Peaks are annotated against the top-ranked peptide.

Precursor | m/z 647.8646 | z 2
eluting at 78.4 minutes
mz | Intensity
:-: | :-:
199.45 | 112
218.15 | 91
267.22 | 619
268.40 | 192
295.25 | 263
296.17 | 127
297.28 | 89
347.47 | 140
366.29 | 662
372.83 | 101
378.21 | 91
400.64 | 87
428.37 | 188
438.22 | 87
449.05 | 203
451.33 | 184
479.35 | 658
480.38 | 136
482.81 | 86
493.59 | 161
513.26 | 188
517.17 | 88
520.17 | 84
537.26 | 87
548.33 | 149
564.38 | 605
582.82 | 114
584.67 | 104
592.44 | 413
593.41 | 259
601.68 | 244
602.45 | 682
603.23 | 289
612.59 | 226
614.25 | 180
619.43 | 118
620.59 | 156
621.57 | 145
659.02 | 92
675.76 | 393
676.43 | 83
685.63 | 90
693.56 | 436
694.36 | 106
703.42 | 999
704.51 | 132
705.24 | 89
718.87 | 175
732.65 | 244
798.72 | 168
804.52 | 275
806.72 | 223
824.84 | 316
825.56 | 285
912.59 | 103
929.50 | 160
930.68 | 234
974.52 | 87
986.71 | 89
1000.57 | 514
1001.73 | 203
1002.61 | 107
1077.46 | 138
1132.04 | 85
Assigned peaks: 218.15 y2 +KA, 602.45 y5 +PTW, 703.42 y6 +T, 929.50 y8 +LL, 1000.57 y9 +A, 295.25 b2 +FF, 366.29 b3 +A, 479.35 b4 +L, 592.44 b5 +L, 693.56 b6 +T, 912.59 y8-NH3, 267.22 a2, 451.33 a4, 480.38 b4 isotope, 694.36 b6 isotope, 704.51 y6 isotope, 1001.73 y9 isotope
Possible peptides:
1. FFALLTPTWKA	almost certain
Elemental formula: C66H95N13O14 | Theoretical neutral mass: 1293.7121 Da | Error: +1.9 ppm | Share of listed intensity explained: 45% | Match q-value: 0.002 | Neutral mass: 1293.715 Da | Specificity: one end was not made by the enzyme

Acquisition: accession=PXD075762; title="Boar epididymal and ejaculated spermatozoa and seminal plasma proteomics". This one is from Sus scrofa domesticus. The study characterises the proteomes of boar epididymal spermatozoa, ejaculated spermatozoa and seminal plasma to identify seminal plasma proteins bound to ejaculated sperm. Pooled samples from several boars were separated by SDS-PAGE into 20 gel bands each, and each band was analysed by nanoLC-MS/MS, in technical triplicate for the sperm samples. Experimental condition: strain: Pietrain; material: epididymal spermatozoa; health: mature fertile; fraction: gel band 18; extract: SDS extraction, SDS-PAGE in-gel tryptic digest. Proteolytic enzyme: trypsin. Instrument and fragmentation method: LTQ Orbitrap Velos, CID. Expect fragment mass errors of up to 0.5 m/z.